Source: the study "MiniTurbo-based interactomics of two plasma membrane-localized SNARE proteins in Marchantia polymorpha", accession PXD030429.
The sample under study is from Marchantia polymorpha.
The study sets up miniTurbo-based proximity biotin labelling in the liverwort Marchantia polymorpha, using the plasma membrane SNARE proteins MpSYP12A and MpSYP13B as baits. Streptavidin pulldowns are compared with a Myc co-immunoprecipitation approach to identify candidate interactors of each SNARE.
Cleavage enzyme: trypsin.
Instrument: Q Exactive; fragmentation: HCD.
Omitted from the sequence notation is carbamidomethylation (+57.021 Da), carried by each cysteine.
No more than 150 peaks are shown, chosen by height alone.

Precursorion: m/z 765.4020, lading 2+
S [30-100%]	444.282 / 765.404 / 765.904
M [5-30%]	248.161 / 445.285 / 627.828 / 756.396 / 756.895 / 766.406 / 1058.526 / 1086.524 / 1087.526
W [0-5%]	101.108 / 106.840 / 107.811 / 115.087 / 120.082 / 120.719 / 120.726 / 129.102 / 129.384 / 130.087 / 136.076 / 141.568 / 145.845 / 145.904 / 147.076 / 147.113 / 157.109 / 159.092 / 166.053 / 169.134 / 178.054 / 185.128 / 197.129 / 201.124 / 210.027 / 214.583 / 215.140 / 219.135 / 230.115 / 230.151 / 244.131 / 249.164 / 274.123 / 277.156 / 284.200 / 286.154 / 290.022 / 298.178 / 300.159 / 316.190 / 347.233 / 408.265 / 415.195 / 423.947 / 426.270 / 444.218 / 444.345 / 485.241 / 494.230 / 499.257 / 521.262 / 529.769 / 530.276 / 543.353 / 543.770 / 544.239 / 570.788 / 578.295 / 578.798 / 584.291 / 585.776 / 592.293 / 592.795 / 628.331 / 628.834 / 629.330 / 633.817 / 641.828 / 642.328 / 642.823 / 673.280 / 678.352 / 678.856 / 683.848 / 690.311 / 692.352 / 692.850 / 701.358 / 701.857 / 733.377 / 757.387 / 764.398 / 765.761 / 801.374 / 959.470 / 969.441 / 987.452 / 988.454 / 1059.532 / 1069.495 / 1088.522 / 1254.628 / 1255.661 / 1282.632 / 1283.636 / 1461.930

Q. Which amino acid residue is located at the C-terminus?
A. That is lysine (K).

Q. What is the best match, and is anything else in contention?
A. REEEEKWVPVTK
Match probability: 99%

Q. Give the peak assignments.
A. 147.11 -> y1, 248.16 -> y2, 347.23 -> y3, 444.28 -> y4, 543.35 -> y5, 286.15 -> b2, 415.20 -> b3, 544.24 -> b4, 673.28 -> b5, 801.37 -> b6, 987.45 -> b7, 494.23 -> b7^2, 1086.52 -> b8, 543.77 -> b8^2, 592.29 -> b9^2, 1282.63 -> b10, 641.83 -> b10^2, 692.35 -> b11^2, 129.10 -> y1-H2O, 130.09 -> y1-NH3, 230.15 -> y2-H2O, 426.27 -> y4-H2O, 678.35 -> y11-H2O^2, 969.44 -> b7-H2O, 1069.50 -> b8-NH3, 683.85 -> b11-NH3^2, 1058.53 -> a8, 756.40 -> prec-H2O^2, 756.90 -> prec-NH3^2, 765.40 -> prec^2, 169.13 -> int. VP-CO, 197.13 -> int. VP, 201.12 -> int. VT, 298.18 -> int. PVT, 101.11 -> immonium K, 159.09 -> immonium W, 249.16 -> y2 13C, 445.29 -> y4 13C, 592.80 -> b9^2 13C, 642.33 -> b10^2 13C, 678.86 -> y11-H2O^2 13C, 692.85 -> b11^2 13C, 765.90 -> prec^2 13C, 766.41 -> prec^2 13C2, 988.45 -> b7 13C, 1059.53 -> a8 13C, 1087.53 -> b8 13C, 1088.52 -> b8 13C2, 1283.64 -> b10 13C

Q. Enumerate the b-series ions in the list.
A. b2, b3, b4, b5, b6, b7, b8, b9, b10 and b11.

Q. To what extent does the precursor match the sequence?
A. The expected m/z is 765.4016, making the error +0.6 ppm.

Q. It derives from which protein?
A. Small ribosomal subunit protein uS5 (AXG93_1390s1030, A0A176W7S6), residues 43 to 54; it is shared, with other genes numbering 2.

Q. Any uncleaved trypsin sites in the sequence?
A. 2 missed: after R1 and K6.